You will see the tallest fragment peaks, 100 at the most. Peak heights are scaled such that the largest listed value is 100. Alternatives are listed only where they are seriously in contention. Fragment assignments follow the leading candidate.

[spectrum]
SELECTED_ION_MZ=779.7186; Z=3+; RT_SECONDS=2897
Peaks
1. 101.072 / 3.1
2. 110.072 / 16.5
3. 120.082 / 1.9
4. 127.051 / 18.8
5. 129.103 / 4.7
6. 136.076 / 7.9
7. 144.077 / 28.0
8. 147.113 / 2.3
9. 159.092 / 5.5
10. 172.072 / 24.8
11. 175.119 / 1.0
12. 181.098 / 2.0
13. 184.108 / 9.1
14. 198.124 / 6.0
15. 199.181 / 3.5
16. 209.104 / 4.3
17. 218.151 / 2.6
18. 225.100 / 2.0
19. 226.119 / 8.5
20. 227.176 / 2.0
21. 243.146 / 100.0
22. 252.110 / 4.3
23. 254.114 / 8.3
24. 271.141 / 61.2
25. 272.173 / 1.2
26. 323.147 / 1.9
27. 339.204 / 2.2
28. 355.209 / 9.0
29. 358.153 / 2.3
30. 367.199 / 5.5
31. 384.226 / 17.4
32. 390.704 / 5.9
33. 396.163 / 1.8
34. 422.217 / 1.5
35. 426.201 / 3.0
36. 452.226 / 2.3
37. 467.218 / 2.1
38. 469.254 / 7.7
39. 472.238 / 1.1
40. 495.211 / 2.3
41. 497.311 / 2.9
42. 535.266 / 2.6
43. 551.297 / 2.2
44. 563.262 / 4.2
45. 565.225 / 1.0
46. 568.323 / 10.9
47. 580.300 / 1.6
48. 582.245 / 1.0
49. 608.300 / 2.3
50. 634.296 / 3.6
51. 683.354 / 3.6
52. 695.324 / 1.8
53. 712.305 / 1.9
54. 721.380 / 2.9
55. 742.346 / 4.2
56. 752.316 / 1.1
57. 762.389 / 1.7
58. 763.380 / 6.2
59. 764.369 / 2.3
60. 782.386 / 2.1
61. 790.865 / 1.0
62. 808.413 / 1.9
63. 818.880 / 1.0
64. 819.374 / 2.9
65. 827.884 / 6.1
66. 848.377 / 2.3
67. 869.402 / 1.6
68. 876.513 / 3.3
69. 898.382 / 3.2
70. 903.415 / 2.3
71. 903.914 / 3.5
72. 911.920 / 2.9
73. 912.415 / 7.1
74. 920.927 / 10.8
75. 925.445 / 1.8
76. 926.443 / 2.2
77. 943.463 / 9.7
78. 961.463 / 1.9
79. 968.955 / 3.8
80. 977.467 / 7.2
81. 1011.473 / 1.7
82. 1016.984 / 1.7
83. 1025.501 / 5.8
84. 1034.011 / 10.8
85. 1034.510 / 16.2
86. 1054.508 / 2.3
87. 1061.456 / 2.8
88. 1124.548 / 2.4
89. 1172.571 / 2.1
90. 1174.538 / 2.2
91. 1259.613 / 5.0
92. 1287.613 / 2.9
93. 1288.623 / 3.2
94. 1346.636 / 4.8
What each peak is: 147.113 y1 +K | 218.151 y2 +A | 355.209 y3 +H | 469.254 y4 +N | 568.323 y5 +V | 683.354 y6 +D | 390.704 y7^2 +P | 943.463 y8 +Y | 472.238 y8^2 | 1172.571 y10 +TQ | 1259.613 y11 +S | 1346.636 y12 +S | 742.346 y13^2 +H | 827.884 y15^2 +GN | 920.927 y16^2 +W | 977.467 y17^2 +I | 1034.011 y18^2 +I | 172.072 b1 +[Carbamidomethyl]-N | 271.141 b2 +V | 384.226 b3 +I | 497.311 b4 +I | 129.103 y1-18 | 452.226 y4-17 | 551.297 y5-17 | 762.389 y7-18 | 763.380 y7-17 | 925.445 y8-18 | 926.443 y8-17 | 1054.508 y9-17 | 790.865 y14-17^2 | 818.880 y15-18^2 | 911.920 y16-18^2 | 912.415 y16-17^2 | 968.955 y17-17^2 | 1025.501 y18-17^2 | 254.114 b2-17 | 367.199 b3-17 | 144.077 a1 | 243.146 a2 | 199.181 int(II-28) | 209.104 int(HA) | 225.100 int(HS) | 227.176 int(II) | 252.110 int(NH) | 323.147 int(NHA) | 358.153 int(WGN) | 396.163 int(GNHS) | 422.217 int(VNHA) | 426.201 int(PDVN) | 495.211 int(WGNH) | 563.262 int(PDVNH) | 634.296 int(PDVNHA) | 101.072 Q immonium | 110.072 H immonium | 136.076 Y immonium | 159.092 W immonium | 1034.510 y18^2 isotope
Rank 1: [Carbamidomethyl]-NVIIWGNHSSTQYPDVNHAK
Probability: 90%
Alternatives: none close
Mods: carbamidomethylation on the N-terminus
Chemical formula: C103H153N31O32
Source protein: Malate dehydrogenase, cytoplasmic (MDH1, P40925)
Species: Homo sapiens
Precursor neutral mass: 2336.134 Da
Order taken from the database: G6-N7, T11-Q12

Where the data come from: Material from Homo sapiens was analysed. Snap-frozen tissue washed in PBS, lysed in 8 M urea with sonication, trypsin digested, C18 cleanup; 1 µg peptides on nano-LC Q Exactive, 240 min gradient, label-free DDA. Digested with trypsin. Mass spectrometer: Q Exactive. Fragmentation method: HCD.